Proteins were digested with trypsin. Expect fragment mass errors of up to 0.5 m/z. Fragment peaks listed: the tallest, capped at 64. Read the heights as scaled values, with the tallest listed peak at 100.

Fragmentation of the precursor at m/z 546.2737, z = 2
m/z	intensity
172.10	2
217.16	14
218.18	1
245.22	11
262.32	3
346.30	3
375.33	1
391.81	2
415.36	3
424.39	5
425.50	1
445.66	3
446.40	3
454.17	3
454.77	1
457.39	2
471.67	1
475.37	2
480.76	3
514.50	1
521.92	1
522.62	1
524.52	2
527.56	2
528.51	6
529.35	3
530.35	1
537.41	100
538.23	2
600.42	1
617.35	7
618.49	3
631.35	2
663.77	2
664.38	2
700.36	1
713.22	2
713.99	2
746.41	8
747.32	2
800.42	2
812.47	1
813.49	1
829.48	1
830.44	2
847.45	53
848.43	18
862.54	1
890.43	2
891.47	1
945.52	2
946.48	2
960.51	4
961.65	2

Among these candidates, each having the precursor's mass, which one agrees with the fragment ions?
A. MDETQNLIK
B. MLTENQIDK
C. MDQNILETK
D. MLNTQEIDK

Candidate B: MLTENQIDK.

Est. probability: 0.99
Fragment assignments:
m/z 262.32: y2
m/z 617.35: y5
m/z 746.41: y6
m/z 847.45: y7
m/z 424.39: y7^2+
m/z 960.51: y8
m/z 480.76: y8^2+
m/z 245.22: b2
m/z 346.30: b3
m/z 475.37: b4
m/z 217.16: a2
m/z 537.41: parent-H2O^2+
m/z 618.49: y5 iso1
m/z 747.32: y6 iso1
m/z 848.43: y7 iso1
m/z 961.65: y8 iso1